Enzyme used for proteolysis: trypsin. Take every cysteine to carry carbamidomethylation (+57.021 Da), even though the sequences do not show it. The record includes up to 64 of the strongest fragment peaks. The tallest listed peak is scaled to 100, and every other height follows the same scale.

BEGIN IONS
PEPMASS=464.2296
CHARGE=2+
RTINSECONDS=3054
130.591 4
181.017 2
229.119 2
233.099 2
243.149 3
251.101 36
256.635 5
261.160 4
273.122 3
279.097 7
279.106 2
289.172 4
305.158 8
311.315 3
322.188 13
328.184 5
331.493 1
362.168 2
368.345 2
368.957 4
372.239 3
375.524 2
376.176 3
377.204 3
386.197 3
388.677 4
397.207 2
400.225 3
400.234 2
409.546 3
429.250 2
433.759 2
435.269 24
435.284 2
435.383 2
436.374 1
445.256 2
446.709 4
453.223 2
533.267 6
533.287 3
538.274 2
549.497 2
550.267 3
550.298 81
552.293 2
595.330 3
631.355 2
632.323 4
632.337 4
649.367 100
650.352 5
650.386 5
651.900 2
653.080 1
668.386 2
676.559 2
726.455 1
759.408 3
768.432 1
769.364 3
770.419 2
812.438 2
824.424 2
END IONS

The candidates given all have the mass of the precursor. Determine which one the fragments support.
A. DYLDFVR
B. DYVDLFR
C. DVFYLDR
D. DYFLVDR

Result: B, DYVDLFR. Matched ions (b and y): 3 for A, 6 for B, 2 for C and 3 for D.

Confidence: confident
Peaks accounted for: 322.188 -> y2, 435.269 -> y3, 550.298 -> y4, 649.367 -> y5, 812.438 -> y6, 279.097 -> b2, 305.158 -> y2-NH3, 533.267 -> y4-NH3, 631.355 -> y5-H2O, 632.337 -> y5-NH3, 251.101 -> a2, 229.119 -> internal DL, 261.160 -> internal LF, 328.184 -> internal VDL